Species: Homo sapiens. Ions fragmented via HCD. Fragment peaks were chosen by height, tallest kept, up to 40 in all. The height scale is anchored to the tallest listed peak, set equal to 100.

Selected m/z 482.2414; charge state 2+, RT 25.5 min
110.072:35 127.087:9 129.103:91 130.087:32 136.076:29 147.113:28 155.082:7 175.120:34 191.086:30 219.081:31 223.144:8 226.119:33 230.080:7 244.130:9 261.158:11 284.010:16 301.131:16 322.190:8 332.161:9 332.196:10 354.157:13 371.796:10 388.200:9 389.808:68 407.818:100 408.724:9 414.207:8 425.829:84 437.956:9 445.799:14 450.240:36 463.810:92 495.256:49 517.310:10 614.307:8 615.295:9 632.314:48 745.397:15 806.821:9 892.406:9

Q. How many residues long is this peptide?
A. It contains 8 residues.

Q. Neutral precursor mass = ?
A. Applying (m/z − 1.00728) × 2 yields 962.468 Da.

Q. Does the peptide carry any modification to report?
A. Yes, the peptide is modified: oxidation on M1.

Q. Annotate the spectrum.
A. 110.072 imm(H), 129.103 y_1-H2O+, 130.087 y_1-NH3+, 136.076 imm(Y), 147.113 y_1+, 155.082 b_2-CH4SO+, 191.086 a_2+, 219.081 b_2+, 244.130 y_2-NH3+, 261.158 y_2+, 322.190 ALH internal, 332.161 b_3+, 332.196 y_3+, 408.724 y_7++, 450.240 parent-CH4SO++, 495.256 y_4+, 615.295 y_5-NH3+, 632.314 y_5+, 745.397 y_6+

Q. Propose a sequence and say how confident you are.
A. M[Oxidation]ALHYANK
ID confidence: 99%
Runners-up: n/a

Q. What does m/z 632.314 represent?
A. m/z 632.314 represents y_5+, namely the last 5 residues (HYANK), charge 1+.

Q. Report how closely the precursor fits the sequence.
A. The m/z should be 482.2395 in theory, so the error is +4.0 ppm.

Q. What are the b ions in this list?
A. b2 and b3.

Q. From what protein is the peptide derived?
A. T-complex protein 1 subunit theta (CCT8, P50990), residues 300 to 307.